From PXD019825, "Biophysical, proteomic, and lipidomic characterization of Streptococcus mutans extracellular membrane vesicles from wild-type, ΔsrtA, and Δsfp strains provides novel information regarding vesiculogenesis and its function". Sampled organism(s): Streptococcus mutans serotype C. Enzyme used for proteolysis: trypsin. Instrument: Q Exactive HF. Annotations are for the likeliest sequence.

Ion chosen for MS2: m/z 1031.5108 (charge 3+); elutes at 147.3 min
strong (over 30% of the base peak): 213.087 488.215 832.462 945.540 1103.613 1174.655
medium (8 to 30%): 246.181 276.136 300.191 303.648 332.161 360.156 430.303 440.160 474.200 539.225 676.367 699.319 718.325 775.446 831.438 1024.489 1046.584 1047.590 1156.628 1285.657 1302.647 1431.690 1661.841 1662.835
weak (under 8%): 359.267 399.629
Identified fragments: {"int. PD": 213.087, "y2": 246.181, "int. FQ": 276.136, "b3": 300.191, "y3": 359.267, "int. PDF": 360.156, "y4": 430.303, "int. NPDF": 474.200, "int. FENP": 488.215, "y6": 676.367, "y7": 775.446, "y16(2+)": 831.438, "y8": 832.462, "y9": 945.540, "b10-NH3": 1024.489, "y10": 1046.584, "y10 M+1": 1047.590, "y11": 1103.613, "y12-H2O": 1156.628, "y12": 1174.655, "y13-NH3": 1285.657, "b13": 1431.690, "y16": 1661.841, "y16 M+1": 1662.835}
Putative peptide: TVVWNGPMGVFENPDFQAGTIGVMDAIVK
Reliability: 0.90
Modifications: none | Molecular formula: C140H214N34O41S2 | Calculated monoisotopic mass: 3091.5147 Da | Precursor error: -1.3 ppm | Matched intensity: 87% | Bond coverage: 12 of 28 | Precursor neutral mass: 3091.511 Da